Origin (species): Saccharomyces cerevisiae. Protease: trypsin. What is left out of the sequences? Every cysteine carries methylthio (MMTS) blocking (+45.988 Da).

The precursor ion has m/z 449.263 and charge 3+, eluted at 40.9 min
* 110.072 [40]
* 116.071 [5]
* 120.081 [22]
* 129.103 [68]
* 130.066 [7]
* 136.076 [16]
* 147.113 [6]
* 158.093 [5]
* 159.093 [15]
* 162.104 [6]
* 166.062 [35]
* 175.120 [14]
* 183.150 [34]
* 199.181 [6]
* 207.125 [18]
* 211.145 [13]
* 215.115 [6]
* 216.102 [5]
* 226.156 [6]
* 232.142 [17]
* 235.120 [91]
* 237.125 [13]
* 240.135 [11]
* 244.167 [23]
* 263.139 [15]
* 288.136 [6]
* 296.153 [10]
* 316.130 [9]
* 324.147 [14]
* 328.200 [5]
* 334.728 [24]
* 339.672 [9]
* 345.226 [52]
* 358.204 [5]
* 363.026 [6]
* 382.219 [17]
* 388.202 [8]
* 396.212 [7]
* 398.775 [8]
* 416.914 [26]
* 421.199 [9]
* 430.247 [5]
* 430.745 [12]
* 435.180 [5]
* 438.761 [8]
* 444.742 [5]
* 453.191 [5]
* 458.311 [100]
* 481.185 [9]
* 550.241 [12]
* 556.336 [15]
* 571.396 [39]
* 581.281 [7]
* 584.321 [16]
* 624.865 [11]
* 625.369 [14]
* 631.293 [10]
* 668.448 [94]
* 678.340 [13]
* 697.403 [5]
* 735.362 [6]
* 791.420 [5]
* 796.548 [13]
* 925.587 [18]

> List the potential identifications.
PHWEKPIIIGR
Posterior probability: 0.99

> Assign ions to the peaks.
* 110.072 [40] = immonium H
* 116.071 [5] = ?
* 120.081 [22] = ?
* 129.103 [68] = ?
* 130.066 [7] = ?
* 136.076 [16] = ?
* 147.113 [6] = ?
* 158.093 [5] = y1-NH3
* 159.093 [15] = immonium W
* 162.104 [6] = ?
* 166.062 [35] = ?
* 175.120 [14] = y1
* 183.150 [34] = internal-PI-CO
* 199.181 [6] = ?
* 207.125 [18] = a2
* 211.145 [13] = internal-PI
* 215.115 [6] = y2-NH3
* 216.102 [5] = ?
* 226.156 [6] = internal-KP
* 232.142 [17] = y2
* 235.120 [91] = b2
* 237.125 [13] = ?
* 240.135 [11] = ?
* 244.167 [23] = ?
* 263.139 [15] = ?
* 288.136 [6] = internal-WE-CO
* 296.153 [10] = internal-HW-CO
* 316.130 [9] = internal-WE
* 324.147 [14] = internal-HW
* 328.200 [5] = y3-NH3
* 334.728 [24] = y6²⁺
* 339.672 [9] = b5²⁺
* 345.226 [52] = y3
* 358.204 [5] = ?
* 363.026 [6] = ?
* 382.219 [17] = ?
* 388.202 [8] = b6²⁺
* 396.212 [7] = ?
* 398.775 [8] = y7²⁺
* 416.914 [26] = y10³⁺
* 421.199 [9] = b3
* 430.247 [5] = ?
* 430.745 [12] = ?
* 435.180 [5] = internal-HWE-H2O
* 438.761 [8] = ?
* 444.742 [5] = b7²⁺
* 453.191 [5] = internal-HWE
* 458.311 [100] = y4
* 481.185 [9] = ?
* 550.241 [12] = b4
* 556.336 [15] = y9²⁺
* 571.396 [39] = y5
* 581.281 [7] = ?
* 584.321 [16] = ?
* 624.865 [11] = y10²⁺
* 625.369 [14] = y10²⁺ 13C
* 631.293 [10] = ?
* 668.448 [94] = y6
* 678.340 [13] = b5
* 697.403 [5] = ?
* 735.362 [6] = ?
* 791.420 [5] = ?
* 796.548 [13] = y7
* 925.587 [18] = y8